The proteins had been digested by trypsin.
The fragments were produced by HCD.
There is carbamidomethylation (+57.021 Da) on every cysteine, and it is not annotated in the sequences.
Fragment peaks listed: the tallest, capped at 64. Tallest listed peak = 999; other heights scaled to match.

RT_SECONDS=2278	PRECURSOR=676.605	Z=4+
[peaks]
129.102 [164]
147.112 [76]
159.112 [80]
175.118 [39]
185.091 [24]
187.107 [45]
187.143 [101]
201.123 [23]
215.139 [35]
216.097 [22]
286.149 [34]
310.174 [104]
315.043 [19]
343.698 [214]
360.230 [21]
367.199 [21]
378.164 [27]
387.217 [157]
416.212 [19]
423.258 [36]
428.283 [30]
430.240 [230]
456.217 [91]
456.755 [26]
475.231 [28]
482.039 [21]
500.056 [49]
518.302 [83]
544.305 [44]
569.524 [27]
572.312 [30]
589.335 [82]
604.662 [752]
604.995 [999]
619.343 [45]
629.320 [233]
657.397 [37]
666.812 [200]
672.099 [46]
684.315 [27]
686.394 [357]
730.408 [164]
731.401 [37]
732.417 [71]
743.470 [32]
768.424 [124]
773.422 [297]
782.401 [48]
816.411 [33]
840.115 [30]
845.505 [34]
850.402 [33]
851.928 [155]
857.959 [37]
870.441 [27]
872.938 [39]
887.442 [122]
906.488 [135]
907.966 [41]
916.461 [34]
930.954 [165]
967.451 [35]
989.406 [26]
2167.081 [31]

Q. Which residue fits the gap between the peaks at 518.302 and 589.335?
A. That is a gap of 71.033, so it matches alanine (A) (residue mass 71.037).

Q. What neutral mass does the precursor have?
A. 2702.391 Da. Working: subtract the proton mass 1.00728 from the m/z, then multiply by 4.

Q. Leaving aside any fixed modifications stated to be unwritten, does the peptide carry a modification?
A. No, nothing to report.

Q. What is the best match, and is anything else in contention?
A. SVKLSSQISAGEEKWNSVSPASAGKR
Assignment confidence: 99%

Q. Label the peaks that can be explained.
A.
| m/z | ion |
|---|---|
| 159.112 | a2+ |
| 175.118 | y1+ |
| 187.107 | b2+ |
| 216.097 | internal SAG |
| 343.698 | y7++ |
| 360.230 | y3+ |
| 387.217 | y8++ |
| 416.212 | internal LSSQ |
| 428.283 | b4+ |
| 456.755 | b9-H2O++ |
| 518.302 | y5+ |
| 572.312 | y6-NH3+ |
| 589.335 | y6+ |
| 672.099 | p-H2O++++ |
| 686.394 | y7+ |
| 730.408 | b7+ |
| 773.422 | y8+ |
| 851.928 | y16++ |
| 872.938 | b16++ |
| 887.442 | y17++ |
| 907.966 | b17-NH3++ |
| 916.461 | b17++ |
| 930.954 | y18++ |

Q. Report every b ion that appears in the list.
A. b2, b4, b7, b16 and b17.

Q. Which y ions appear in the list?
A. y1, y3, y5, y6, y7, y8, y16, y17 and y18.

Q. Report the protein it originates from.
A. Protein LYRIC (MTDH, Q86UE4), residues 290 to 315.

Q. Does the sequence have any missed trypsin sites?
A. missed=3; after K3, K14 and K25.